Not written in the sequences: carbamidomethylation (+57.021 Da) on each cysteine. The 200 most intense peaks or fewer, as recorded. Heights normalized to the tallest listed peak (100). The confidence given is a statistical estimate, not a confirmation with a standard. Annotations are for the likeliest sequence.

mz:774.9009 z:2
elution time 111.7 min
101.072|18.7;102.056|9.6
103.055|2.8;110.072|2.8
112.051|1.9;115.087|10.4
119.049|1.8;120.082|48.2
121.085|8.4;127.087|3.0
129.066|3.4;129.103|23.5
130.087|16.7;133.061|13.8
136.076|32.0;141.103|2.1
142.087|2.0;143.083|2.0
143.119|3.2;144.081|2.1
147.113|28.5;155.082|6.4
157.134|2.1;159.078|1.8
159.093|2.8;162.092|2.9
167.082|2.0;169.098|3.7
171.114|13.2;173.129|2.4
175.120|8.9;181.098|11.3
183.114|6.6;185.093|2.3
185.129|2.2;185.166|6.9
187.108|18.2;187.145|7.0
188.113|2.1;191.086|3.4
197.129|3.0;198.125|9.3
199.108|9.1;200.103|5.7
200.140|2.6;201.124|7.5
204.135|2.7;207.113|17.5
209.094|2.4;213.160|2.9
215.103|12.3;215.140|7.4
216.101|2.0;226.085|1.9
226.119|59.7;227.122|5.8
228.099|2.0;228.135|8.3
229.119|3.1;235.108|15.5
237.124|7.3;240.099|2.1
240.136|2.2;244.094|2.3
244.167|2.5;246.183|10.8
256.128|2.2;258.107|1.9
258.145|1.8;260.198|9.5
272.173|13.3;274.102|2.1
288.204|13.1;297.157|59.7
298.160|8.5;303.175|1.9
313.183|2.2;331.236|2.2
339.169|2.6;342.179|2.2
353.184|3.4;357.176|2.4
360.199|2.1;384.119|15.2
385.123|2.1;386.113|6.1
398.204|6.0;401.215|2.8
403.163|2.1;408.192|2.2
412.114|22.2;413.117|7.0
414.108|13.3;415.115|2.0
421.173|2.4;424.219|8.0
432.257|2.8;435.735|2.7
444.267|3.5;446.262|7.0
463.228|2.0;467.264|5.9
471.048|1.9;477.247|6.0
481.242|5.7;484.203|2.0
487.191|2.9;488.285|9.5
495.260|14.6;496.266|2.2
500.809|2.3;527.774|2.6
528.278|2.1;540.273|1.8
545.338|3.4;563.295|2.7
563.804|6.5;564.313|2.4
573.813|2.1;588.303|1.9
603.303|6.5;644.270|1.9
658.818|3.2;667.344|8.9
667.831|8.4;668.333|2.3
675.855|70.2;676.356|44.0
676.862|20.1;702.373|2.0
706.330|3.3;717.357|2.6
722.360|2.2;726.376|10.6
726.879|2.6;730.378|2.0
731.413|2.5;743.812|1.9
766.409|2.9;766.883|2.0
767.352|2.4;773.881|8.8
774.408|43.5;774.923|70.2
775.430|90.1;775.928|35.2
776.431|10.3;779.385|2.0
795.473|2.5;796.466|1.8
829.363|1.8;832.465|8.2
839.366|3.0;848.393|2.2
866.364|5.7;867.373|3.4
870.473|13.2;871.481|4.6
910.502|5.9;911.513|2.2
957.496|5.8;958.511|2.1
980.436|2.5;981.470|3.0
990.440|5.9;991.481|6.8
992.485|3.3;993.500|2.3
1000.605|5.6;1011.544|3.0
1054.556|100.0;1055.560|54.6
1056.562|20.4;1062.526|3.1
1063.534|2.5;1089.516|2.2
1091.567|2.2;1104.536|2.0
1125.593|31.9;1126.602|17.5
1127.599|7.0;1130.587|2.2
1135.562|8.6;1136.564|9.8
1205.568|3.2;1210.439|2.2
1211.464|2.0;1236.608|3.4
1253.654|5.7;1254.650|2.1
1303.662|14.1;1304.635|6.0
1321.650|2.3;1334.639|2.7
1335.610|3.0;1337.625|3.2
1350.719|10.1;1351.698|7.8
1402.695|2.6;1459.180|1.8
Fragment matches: immonium Q 101.072, immonium E 102.056, a(2) 171.114, y(1) 175.120, b(2)-18 181.098, b(2) 199.108, internal APS 256.128, y(2) 288.204, internal PQA 297.157, internal PQA iso1 298.160, internal APSP 353.184, internal AVDA 357.176, internal TPQA 398.204, b(4) 424.219, y(8)(2+) 435.735, a(5) 467.264, b(5)-18 477.247, internal PQAPS 481.242, y(4) 488.285, b(5) 495.260, b(5) iso1 496.266, y(10)(2+) 527.774, y(10)(2+) iso1 528.278, y(11)(2+) 563.295, y(5) 603.303, y(13)-17(2+) 667.344, y(13)(2+) 675.855, y(13)(2+) iso1 676.356, y(13)(2+) iso2 676.862, y(6) 702.373, y(14)(2+) 726.376, y(14)(2+) iso1 726.879, y(8) 870.473, y(8) iso1 871.481, y(9) 957.496, y(10) 1054.556, y(10) iso1 1055.560, y(10) iso2 1056.562, y(11) 1125.593, y(11) iso1 1126.602, y(11) iso2 1127.599, y(12)-17 1236.608, y(12) 1253.654, y(12) iso1 1254.650, y(13) 1350.719
Likeliest peptide: PTPQAPSPAVDAEIR 99%
PTMs: none
Calculated monoisotopic mass: 1547.7944 Da
Protein's organism: Homo sapiens
Neutral mass: 1547.787 Da
Order taken from the database: P8-A9, A12-E13

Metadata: Sample: Homo sapiens. Sample details: material: cells; extract: HLA class I bound peptides (immunoprecipitation); fraction: SCX fraction 1. Fragmentation = HCD.